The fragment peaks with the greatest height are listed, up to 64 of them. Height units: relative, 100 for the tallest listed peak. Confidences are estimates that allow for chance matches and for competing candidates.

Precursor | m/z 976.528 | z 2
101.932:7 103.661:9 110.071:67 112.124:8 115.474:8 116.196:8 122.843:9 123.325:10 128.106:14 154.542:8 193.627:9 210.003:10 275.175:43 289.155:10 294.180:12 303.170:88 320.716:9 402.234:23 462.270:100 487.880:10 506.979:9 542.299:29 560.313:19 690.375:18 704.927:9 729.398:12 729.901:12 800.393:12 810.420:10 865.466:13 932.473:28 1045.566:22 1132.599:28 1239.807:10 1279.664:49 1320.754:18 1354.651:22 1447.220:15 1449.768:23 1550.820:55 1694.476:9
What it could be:
1. [Acetyl]-LFVTGLFSLNQDIPAFK [99%]
Chemical formula: C94H142N20O25
Theoretical neutral mass: 1951.0455 Da
Bonds covered: 11 of 16
From protein: Exportin-1 (XPO1, O14980)
Protein's organism: Homo sapiens
Precursor neutral mass: 1951.041 Da
Order not fixed by the main ion series: L1-F2, N10-Q11, D12-I13, P14-A15, F16-K17
Peak labels:
a(1)+: 128.11
a(2)+: 275.18
y(2)+: 294.18
b(2)+: 303.17
b(3)+: 402.23
y(4)+: 462.27
b(5)-H2O+: 542.30
b(5)+: 560.31
y(6)+: 690.38
y(8)+: 932.47
y(9)+: 1045.57
y(10)+: 1132.60
y(11)+: 1279.66
y(13)+: 1449.77
y(14)+: 1550.82

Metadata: Species sampled: Homo sapiens. Protease: trypsin. MS/MS fragmentation: HCD.